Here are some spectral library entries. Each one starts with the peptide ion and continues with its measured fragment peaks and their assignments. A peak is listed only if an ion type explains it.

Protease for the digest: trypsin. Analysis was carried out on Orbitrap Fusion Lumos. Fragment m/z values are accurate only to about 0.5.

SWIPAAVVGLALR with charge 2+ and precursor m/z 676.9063
246.1 = 6 a2
274.2 = 22 b2
387.3 = 4 b3
484.0 = 20 y10 2+
529.4 = 7 y5
537.3 = 2 b5-H2O
628.5 = 7 y6
727.5 = 6 y7
798.6 = 9 y8
869.7 = 7 y9
966.6 = 100 y10
1079.8 = 7 y11
Confidence: almost certain

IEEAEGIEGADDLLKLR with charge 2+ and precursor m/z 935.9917
175.2 = 11 y1
243.1 = 12 b2
372.2 = 16 b3
443.2 = 10 b4
629.2 = 21 b6
642.5 = 17 y5
739.5 = 12 y6-H2O
742.6 = 13 b7
750.6 = 24 y14 2+
757.7 = 23 y6
925.6 = 32 y8-H2O
943.7 = 18 y8
1000.6 = 61 y9
1129.7 = 88 y10
1242.8 = 30 y11
1299.8 = 100 y12
1428.9 = 44 y13
1499.9 = 28 y14
1628.9 = 20 y15
Confidence: almost certain

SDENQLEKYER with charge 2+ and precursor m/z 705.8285
175.2 = 19 y1 or a2
203.2 = 13 b2
304.2 = 10 y2
332.2 = 12 b3
446.3 = 12 b4
467.3 = 41 y3
483.4 = 8 y7 2+
540.5 = 40 y8 2+
574.3 = 28 b5
595.5 = 73 y4
596.4 = 20 y4 isotope
605.0 = 65 y9 2+
659.4 = 9 a6
662.5 = 25 y10 2+
670.3 = 15 b6-NH3
687.3 = 13 b6
697.3 = 50 p-H2O 2+
724.4 = 84 y5
816.3 = 8 b7
820.5 = 10 y6-NH3
837.5 = 100 y6
965.6 = 44 y7
1062.6 = 24 y8-NH3
1079.6 = 42 y8
1107.6 = 10 b9
1191.7 = 8 y9-NH3
1208.6 = 12 y9
1236.6 = 10 b10
Confidence: almost certain